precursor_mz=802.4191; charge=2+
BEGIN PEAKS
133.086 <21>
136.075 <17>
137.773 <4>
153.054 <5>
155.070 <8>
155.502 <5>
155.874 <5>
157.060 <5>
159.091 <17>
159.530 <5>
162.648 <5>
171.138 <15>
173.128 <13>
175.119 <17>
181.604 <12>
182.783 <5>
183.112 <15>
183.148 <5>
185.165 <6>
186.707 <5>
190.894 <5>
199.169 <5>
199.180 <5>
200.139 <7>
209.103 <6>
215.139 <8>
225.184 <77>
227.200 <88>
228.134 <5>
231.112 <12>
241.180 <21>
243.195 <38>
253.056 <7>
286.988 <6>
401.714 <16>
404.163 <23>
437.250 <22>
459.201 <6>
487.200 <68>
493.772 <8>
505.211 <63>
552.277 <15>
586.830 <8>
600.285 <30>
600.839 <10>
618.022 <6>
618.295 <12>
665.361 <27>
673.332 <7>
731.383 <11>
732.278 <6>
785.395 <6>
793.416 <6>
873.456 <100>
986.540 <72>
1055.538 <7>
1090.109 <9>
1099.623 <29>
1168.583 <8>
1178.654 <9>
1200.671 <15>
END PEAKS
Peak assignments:
  136.075 immonium Y
  175.119 y1
  209.103 int AH
  215.139 int TL
  401.714 y6++
  404.163 b3
  437.250 y3
  487.200 b4-H2O
  493.772 y8++
  505.211 b4
  552.277 y4
  600.285 b5-H2O
  600.839 y10++
  618.295 b5
  665.361 y5
  731.383 b6
  785.395 y6-NH3
  793.416 precursor-H2O++
  873.456 y7
  986.540 y8
  1099.623 y9
  1200.671 y10
Hits:
  C(pyrocam)IFTLLAHLDYVR [70%]
Precursor neutral mass: 1602.824 Da

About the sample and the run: Sample source (organism): Drosophila melanogaster. Sample details: material: ovary; genotype: transgenic Zucchini-TurboID; treatment: bait: Zucchini-TurboID; extract: streptavidin-enriched biotinylated peptides. Digest: trypsin. The instrument was Orbitrap Eclipse, and the fragmentation method was HCD.